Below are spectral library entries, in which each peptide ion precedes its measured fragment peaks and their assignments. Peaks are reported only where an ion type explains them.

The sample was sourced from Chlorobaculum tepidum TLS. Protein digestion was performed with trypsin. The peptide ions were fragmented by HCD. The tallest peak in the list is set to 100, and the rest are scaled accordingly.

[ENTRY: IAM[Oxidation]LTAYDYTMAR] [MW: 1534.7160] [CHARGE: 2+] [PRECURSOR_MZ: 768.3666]
| Peak m/z | int | Ion |
| --- | --- | --- |
| 185.13 | 19 | b2 |
| 187.14 | 6 | int(LT-28) |
| 197.13 | 12 | int(LT-18) |
| 215.14 | 6 | int(LT) |
| 219.08 | 21 | int(AM[Oxidation]) |
| 233.13 | 18 | int(M[Oxidation]L-28) |
| 261.13 | 11 | int(M[Oxidation]L) |
| 268.17 | 18 | b3-64 |
| 332.16 | 30 | b3 |
| 377.20 | 9 | y3 |
| 478.24 | 9 | y4 |
| 641.31 | 39 | y5 |
| 756.34 | 27 | y6 |
| 919.40 | 49 | y7 |
| 990.43 | 67 | y8 |
| 1091.48 | 100 | y9 |
| 1186.55 | 9 | y10-18 |
| 1204.56 | 47 | y10 |
Match confidence: secure, 99%

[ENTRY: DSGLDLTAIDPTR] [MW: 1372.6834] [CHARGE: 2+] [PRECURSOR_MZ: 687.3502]
| Peak m/z | int | Ion |
| --- | --- | --- |
| 185.06 | 12 | b2-18 |
| 201.12 | 2 | int(LD-28) |
| 203.07 | 5 | b2 |
| 229.12 | 4 | int(LD) |
| 242.08 | 32 | b3-18 |
| 258.14 | 3 | int(SGL) |
| 260.09 | 15 | b3 |
| 286.14 | 9 | int(GLD) |
| 330.16 | 2 | int(DLT) |
| 345.18 | 9 | a4 |
| 355.16 | 3 | b4-18 |
| 356.19 | 8 | y3-17 |
| 373.17 | 12 | b4 |
| 373.22 | 100 | y3 |
| 401.20 | 2 | int(DLTA) |
| 470.19 | 6 | b5-18 |
| 471.22 | 3 | y4-17 |
| 488.20 | 11 | b5 |
| 488.25 | 13 | y4 |
| 601.28 | 3 | b6 |
| 601.33 | 10 | y5 |
| 672.37 | 29 | y6 |
| 755.35 | 2 | b8-18 |
| 773.42 | 55 | y7 |
| 886.50 | 25 | y8 |
| 983.51 | 5 | y9-18 |
| 1001.52 | 55 | y9 |
| 1114.61 | 2 | y10 |
| 1171.64 | 4 | y11 |
Match confidence: secure, 99%

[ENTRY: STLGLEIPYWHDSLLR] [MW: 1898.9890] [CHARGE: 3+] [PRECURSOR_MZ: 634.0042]
| Peak m/z | int | Ion |
| --- | --- | --- |
| 187.14 | 6 | int(TL-28) |
| 189.09 | 14 | b2 |
| 197.13 | 5 | int(TL-18) |
| 215.14 | 13 | int(TL) |
| 233.13 | 12 | int(PY-28) |
| 243.13 | 9 | int(LE) |
| 261.12 | 10 | int(PY) |
| 284.16 | 10 | b3-18 |
| 284.20 | 7 | int(LGL) |
| 300.15 | 23 | int(GLE) |
| 359.19 | 3 | b4 |
| 370.71 | 6 | y6^2 |
| 385.24 | 5 | int(TLGL) |
| 413.24 | 7 | int(LGLE) |
| 454.26 | 3 | b5-18 |
| 455.23 | 4 | y7-17^2 |
| 463.75 | 13 | y7^2 |
| 488.32 | 13 | y4 |
| 545.28 | 5 | y8^2 |
| 584.80 | 3 | y9-18^2 |
| 593.80 | 56 | y9^2 |
| 603.35 | 13 | y5 |
| 650.34 | 8 | y10^2 |
| 705.86 | 4 | y11-18^2 |
| 740.40 | 29 | y6 |
| 799.92 | 7 | y13^2 |
| 926.48 | 33 | y7 |
| 1089.55 | 13 | y8 |
| 1169.57 | 4 | y9-17 |
| 1186.60 | 100 | y9 |
Match confidence: secure, 99%

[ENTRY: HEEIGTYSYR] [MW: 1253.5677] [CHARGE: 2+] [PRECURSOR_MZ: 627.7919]
| Peak m/z | int | Ion |
| --- | --- | --- |
| 239.11 | 28 | a2 |
| 249.10 | 17 | b2-18 |
| 267.11 | 52 | b2 |
| 321.16 | 5 | y2-17 |
| 378.14 | 29 | b3-18 |
| 396.15 | 18 | b3 |
| 509.24 | 4 | b4 |
| 588.28 | 7 | y4 |
| 618.79 | 12 | p-18^2 |
| 649.29 | 5 | b6-18 |
| 689.33 | 8 | y5 |
| 746.35 | 51 | y6 |
| 859.43 | 39 | y7 |
| 899.39 | 5 | b8-18 |
| 970.46 | 7 | y8-18 |
| 988.47 | 81 | y8 |
| 1099.50 | 5 | y9-18 |
| 1117.52 | 100 | y9 |
Match confidence: secure, 99%

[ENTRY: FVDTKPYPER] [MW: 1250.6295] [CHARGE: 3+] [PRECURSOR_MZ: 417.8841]
| Peak m/z | int | Ion |
| --- | --- | --- |
| 219.15 | 27 | a2 |
| 286.15 | 3 | y2-18 |
| 304.16 | 4 | y2 |
| 316.15 | 3 | int(VDT) |
| 331.17 | 3 | y5^2 |
| 384.19 | 11 | y3-17 |
| 395.22 | 6 | y6^2 |
| 401.21 | 16 | y3 |
| 564.28 | 8 | y4 |
| 661.33 | 100 | y5 |
| 789.43 | 4 | y6 |
| 890.48 | 3 | y7 |
Match confidence: secure, 99%